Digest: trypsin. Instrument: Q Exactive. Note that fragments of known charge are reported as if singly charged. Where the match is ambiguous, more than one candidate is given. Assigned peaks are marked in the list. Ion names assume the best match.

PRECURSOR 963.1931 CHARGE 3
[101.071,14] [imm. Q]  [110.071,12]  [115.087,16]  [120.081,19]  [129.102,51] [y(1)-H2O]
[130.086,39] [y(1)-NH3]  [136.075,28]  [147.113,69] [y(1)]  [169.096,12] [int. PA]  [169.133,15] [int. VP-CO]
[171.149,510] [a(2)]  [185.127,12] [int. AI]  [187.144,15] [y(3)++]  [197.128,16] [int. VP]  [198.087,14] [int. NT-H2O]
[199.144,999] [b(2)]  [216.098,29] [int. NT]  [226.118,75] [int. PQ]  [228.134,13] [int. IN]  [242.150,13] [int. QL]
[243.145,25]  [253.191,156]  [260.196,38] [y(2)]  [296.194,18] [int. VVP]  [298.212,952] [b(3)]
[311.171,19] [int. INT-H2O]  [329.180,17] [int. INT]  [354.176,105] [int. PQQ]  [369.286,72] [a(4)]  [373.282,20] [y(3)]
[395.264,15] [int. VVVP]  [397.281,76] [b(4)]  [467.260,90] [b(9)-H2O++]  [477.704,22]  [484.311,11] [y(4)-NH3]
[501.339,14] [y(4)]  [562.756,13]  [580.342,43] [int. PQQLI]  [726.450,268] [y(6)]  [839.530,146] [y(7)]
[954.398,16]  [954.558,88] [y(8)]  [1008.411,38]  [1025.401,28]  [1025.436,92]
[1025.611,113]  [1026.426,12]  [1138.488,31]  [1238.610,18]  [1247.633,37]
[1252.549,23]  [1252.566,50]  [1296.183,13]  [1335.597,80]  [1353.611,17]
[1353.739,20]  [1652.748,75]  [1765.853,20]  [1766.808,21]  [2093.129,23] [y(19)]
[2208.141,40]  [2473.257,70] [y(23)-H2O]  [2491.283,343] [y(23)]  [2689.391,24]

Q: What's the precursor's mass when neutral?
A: 2886.557 Da. Working: subtract the proton mass 1.00728 from the m/z, then multiply by 3.

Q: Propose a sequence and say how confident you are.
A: VVVVPADDRNNGNAINTLADLPQQLIK
Probability: 0.99
Competing matches: n/a

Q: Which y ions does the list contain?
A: y1, y2, y3, y4, y6, y7, y8, y19 and y23.

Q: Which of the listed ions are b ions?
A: b2, b3 and b4.

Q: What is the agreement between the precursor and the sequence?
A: The mass error is +0.4 ppm, as the calculated m/z is 963.1927.

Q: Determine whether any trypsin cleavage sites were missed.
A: 1, located after R9.